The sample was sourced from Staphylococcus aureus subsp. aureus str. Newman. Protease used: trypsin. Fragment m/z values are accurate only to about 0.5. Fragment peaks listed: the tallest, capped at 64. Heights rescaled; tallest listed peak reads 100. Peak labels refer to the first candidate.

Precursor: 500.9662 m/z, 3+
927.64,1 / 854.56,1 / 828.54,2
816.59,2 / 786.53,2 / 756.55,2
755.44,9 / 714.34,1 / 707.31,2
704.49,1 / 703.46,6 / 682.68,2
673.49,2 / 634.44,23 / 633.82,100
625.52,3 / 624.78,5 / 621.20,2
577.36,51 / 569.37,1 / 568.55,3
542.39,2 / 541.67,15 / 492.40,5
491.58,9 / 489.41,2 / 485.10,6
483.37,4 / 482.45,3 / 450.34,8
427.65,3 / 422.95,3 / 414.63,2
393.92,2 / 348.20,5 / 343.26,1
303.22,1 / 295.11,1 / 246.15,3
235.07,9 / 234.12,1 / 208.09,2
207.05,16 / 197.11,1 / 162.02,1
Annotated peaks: y7+ 854.56, y7++ 427.65, y9++ +LD 541.67, y10++ +A 577.36, y11++ +L 633.82, y12++ +F 707.31, b2+ +SF 235.07, b3+ +L 348.20, y10-H2O++ 568.55, a2+ 207.05, a7+ 755.44
Candidate sequences:
1. SFLALDK[+8.0142]ENAIK[+8.0142]K[+8.0142] | 0.99
Modified residues: a heavy SILAC label on K7, a heavy SILAC label on K12 and a heavy SILAC label on K13 | Molecular formula: C49[13C]18H113N11[15N]6O20 | Error: -0.4 ppm | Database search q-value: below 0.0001 | Neutral mass: 1499.877 Da | Residues the ladder does not order: L5-D6, K7-K13